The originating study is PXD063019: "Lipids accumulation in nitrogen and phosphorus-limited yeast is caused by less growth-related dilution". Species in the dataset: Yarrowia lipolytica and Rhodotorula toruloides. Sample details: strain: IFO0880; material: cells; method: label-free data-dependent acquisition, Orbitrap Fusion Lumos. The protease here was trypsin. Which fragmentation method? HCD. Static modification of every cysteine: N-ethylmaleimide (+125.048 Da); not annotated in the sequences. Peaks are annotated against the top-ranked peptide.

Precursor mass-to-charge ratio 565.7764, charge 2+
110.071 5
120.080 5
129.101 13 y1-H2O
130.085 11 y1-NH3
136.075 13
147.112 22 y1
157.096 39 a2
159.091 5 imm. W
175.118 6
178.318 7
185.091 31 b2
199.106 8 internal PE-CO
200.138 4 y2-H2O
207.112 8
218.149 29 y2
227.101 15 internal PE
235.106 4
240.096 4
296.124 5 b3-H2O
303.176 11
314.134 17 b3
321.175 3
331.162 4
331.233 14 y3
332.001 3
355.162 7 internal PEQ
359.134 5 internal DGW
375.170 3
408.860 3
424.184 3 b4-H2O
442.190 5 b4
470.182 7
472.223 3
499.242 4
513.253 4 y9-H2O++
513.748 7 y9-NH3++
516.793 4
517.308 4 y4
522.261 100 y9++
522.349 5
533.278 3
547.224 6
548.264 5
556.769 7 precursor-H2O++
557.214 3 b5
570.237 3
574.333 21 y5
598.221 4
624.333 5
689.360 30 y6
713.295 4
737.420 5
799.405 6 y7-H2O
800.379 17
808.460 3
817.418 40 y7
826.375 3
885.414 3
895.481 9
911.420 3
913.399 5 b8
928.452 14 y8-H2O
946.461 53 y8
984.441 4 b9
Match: SPEQDGWLAK (confidence 99%)
Modifications: none
Chemical formula: C50H75N13O17
Calculated monoisotopic mass: 1129.5404 Da
Precursor error: -1.9 ppm
Matched intensity: 75%
Cleavages seen: 9 of 9